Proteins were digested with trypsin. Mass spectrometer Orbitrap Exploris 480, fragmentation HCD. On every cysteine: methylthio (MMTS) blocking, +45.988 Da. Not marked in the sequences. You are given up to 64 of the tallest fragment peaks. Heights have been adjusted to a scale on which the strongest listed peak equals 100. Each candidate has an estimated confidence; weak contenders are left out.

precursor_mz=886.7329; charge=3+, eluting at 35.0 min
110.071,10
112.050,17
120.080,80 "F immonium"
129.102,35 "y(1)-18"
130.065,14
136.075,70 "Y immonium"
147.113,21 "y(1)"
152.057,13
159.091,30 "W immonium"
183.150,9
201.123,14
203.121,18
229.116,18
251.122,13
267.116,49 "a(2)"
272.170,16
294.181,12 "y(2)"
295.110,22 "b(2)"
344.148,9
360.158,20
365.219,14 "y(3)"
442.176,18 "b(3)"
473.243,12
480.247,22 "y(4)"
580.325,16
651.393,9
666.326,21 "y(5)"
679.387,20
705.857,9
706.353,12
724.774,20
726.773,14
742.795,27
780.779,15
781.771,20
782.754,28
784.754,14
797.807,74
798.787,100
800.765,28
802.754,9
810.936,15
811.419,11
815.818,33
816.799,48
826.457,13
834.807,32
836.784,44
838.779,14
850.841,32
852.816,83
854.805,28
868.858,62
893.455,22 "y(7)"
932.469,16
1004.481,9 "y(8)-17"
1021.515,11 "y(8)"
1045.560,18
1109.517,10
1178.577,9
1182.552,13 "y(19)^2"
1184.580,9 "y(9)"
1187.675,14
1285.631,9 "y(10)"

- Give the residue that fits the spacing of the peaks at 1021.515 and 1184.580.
  The step is 163.065; tyrosine (Y) has residue mass 163.063 and matches it.

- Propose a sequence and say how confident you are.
  M[Oxidation]FFETNENKDTTYQNLWDAFK
P(correct): 0.99

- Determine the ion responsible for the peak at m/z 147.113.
  Identity of m/z 147.113: y(1) - the last residue (K), charge 1+.

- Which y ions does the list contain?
  y1, y2, y3, y4, y5, y7, y8, y9, y10 and y19.

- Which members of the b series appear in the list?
  b2 and b3.